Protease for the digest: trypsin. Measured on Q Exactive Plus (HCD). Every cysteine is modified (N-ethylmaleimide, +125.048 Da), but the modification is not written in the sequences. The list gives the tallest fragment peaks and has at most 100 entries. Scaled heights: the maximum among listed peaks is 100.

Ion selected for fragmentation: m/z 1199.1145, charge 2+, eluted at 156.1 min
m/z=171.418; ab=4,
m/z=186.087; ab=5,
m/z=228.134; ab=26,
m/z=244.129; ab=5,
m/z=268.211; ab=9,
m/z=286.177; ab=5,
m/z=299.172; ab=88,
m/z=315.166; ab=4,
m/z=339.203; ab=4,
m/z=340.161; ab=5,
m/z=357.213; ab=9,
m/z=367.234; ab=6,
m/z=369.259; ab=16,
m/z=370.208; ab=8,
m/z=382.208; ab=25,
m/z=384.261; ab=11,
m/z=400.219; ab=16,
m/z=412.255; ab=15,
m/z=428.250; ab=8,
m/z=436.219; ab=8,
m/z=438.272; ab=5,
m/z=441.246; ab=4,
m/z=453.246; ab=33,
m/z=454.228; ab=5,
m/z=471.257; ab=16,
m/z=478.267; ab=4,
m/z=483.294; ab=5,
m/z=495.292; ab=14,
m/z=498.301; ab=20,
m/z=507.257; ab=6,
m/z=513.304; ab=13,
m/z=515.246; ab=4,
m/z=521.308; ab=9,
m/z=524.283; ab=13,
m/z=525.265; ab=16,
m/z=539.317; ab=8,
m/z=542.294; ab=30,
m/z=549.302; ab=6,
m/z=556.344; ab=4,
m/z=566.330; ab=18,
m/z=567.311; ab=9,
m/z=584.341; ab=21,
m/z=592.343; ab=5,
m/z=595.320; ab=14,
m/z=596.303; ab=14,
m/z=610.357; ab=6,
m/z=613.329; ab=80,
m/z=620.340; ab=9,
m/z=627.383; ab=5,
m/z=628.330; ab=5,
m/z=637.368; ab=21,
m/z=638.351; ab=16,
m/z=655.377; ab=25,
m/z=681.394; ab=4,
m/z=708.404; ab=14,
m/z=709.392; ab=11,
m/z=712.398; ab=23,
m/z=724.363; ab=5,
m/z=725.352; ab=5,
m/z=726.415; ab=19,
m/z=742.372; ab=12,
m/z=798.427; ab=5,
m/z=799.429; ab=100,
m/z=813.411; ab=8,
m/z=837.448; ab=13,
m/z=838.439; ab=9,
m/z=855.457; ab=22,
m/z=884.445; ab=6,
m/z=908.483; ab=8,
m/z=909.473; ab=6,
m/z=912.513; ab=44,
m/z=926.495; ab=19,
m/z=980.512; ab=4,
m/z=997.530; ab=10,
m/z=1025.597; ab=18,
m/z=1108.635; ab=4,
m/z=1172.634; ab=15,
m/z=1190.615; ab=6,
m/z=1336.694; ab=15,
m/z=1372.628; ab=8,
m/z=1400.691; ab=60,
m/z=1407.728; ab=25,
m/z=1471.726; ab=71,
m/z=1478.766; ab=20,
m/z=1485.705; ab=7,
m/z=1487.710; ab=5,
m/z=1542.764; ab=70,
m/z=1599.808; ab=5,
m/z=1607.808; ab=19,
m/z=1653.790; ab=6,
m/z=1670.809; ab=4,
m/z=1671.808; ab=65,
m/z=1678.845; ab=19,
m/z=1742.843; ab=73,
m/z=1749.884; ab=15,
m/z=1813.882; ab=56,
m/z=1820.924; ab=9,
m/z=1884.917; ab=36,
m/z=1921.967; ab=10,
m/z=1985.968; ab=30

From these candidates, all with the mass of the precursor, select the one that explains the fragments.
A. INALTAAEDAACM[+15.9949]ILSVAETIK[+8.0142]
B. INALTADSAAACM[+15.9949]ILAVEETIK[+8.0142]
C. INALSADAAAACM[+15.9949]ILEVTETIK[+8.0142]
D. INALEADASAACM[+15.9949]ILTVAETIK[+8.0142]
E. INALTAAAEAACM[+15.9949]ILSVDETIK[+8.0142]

INALTAAAEAACM[+15.9949]ILSVDETIK[+8.0142], labeled E.

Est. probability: 0.99
Identified fragments:
* 186.087 = int NA
* 228.134 = b2
* 244.129 = int TAA
* 268.211 = y2
* 286.177 = int ALT
* 299.172 = b3
* 315.166 = int TAAA
* 357.213 = int ALTA
* 369.259 = y3
* 384.261 = a4
* 400.219 = int NALT
* 412.255 = b4
* 495.292 = b5-H2O
* 498.301 = y4
* 513.304 = b5
* 556.344 = a6
* 566.330 = b6-H2O
* 567.311 = b6-NH3
* 584.341 = b6
* 595.320 = y5-H2O
* 596.303 = y5-NH3
* 613.329 = y5
* 627.383 = a7
* 637.368 = b7-H2O
* 638.351 = b7-NH3
* 655.377 = b7
* 708.404 = b8-H2O
* 709.392 = b8-NH3
* 712.398 = y6
* 726.415 = b8
* 799.429 = y7
* 837.448 = b9-H2O
* 838.439 = b9-NH3
* 855.457 = b9
* 908.483 = b10-H2O
* 909.473 = b10-NH3
* 912.513 = y8
* 926.495 = b10
* 980.512 = b11-NH3
* 997.530 = b11
* 1025.597 = y9
* 1108.635 = y10-CH4SO
* 1172.634 = y10
* 1336.694 = y11-CH4SO
* 1372.628 = b13
* 1400.691 = y11
* 1407.728 = y12-CH4SO
* 1471.726 = y12
* 1478.766 = y13-CH4SO
* 1485.705 = b14
* 1542.764 = y13
* 1607.808 = y14-CH4SO
* 1653.790 = y14-H2O
* 1671.808 = y14
* 1678.845 = y15-CH4SO
* 1742.843 = y15
* 1749.884 = y16-CH4SO
* 1813.882 = y16
* 1820.924 = y17-CH4SO
* 1884.917 = y17
* 1921.967 = y18-CH4SO
* 1985.968 = y18